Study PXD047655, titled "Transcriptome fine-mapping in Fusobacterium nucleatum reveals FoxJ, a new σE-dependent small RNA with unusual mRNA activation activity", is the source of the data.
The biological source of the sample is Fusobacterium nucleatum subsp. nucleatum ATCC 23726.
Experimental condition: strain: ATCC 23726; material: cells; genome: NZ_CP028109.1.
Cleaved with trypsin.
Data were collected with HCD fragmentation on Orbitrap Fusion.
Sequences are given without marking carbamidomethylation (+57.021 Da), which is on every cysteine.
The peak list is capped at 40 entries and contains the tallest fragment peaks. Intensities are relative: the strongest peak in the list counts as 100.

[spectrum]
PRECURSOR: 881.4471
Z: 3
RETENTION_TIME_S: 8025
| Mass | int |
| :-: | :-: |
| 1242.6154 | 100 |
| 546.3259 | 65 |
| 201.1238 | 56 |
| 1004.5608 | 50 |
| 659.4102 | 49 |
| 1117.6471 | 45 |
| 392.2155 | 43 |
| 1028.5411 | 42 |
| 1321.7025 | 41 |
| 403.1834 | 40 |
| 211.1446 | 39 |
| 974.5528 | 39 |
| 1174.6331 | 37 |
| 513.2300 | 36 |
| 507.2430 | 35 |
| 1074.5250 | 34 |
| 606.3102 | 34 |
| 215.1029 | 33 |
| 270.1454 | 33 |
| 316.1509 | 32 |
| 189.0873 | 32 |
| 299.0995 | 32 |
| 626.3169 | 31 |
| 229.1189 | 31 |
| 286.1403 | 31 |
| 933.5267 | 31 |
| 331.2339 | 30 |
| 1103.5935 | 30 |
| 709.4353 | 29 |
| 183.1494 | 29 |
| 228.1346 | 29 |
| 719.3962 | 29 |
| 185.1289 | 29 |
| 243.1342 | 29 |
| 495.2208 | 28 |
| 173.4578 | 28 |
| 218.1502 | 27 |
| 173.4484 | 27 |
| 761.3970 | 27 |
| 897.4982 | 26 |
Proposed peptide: STVDVAISSTCTVFAESEVISQLAK
Reliability: 90%
Modifications: only the fixed ones | Elemental formula: C113H188N28O42S | Calculated monoisotopic mass: 2641.3157 Da | Mass error: +1.4 ppm | Share of listed intensity explained: 37% | Cleavages seen: 10 of 24 | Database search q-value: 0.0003 | Source protein: (R)-2-hydroxyglutaryl-CoA dehydratase activator (hgdC, D5RC21) | Neutral mass: 2641.319 Da | Residues whose order the peaks leave open: S1-T2, V3-D4, V5-V13, S17-V19, S21-Q22, A24-K25
What each peak is: b2 = 189.09, y2-NH3 = 201.12, y2 = 218.15, b3-H2O = 270.15, internal-DVA = 286.14, internal-TVD = 316.15, y3 = 331.23, b4 = 403.18, y5 = 546.33, y6 = 659.41, y9 = 974.55, y10 = 1103.59, y11 = 1174.63, y12 = 1321.70